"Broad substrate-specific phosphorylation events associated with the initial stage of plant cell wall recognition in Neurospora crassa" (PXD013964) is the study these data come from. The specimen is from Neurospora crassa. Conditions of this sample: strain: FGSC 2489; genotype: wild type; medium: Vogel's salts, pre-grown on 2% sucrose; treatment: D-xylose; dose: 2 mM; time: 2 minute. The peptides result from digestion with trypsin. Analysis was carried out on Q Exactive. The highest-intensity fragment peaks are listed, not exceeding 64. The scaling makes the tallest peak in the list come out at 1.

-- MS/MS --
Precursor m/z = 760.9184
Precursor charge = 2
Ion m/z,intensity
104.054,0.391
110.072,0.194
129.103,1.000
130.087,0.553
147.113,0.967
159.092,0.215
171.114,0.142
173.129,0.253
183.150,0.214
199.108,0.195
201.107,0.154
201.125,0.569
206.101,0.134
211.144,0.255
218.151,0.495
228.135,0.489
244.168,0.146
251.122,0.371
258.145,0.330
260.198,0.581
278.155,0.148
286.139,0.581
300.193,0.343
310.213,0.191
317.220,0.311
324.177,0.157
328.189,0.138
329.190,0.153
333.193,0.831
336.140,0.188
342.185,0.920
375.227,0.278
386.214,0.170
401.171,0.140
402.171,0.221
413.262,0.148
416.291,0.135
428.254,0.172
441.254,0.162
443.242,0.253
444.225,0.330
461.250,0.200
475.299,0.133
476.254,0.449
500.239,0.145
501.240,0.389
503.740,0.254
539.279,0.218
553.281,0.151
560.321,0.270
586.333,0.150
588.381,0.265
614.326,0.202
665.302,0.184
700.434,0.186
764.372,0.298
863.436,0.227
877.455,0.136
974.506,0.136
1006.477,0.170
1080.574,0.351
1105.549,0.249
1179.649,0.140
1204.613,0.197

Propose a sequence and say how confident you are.
MPLVGGHEGAGVVVAK
Match confidence: very high

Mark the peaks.
104.054 Imm-M | 110.072 Imm-H | 129.103 y1-H2O | 130.087 y1-NH3 | 147.113 y1 | 201.107 a2 | 201.125 y2-NH3 | 218.151 y2 | 228.135 int(AGV) | 300.193 y3-NH3 | 310.213 int(PLV) | 317.220 y3 | 324.177 b3-H2O | 342.185 b3 | 413.262 a4 | 416.291 y4 | 441.254 b4 | 503.740 b11++ | 553.281 b12++ | 700.434 y8 | 1006.477 b11 | 1080.574 y12 | 1105.549 b12 | 1179.649 y13 | 1204.613 b13

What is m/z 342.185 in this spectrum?
That's b3 at m/z 342.185, in other words the first 3 residues (MPL), charge 1+.

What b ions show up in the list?
b3, b4, b11, b12 and b13.

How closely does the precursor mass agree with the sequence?
Calculation gives m/z 760.9163, hence an error of +2.7 ppm.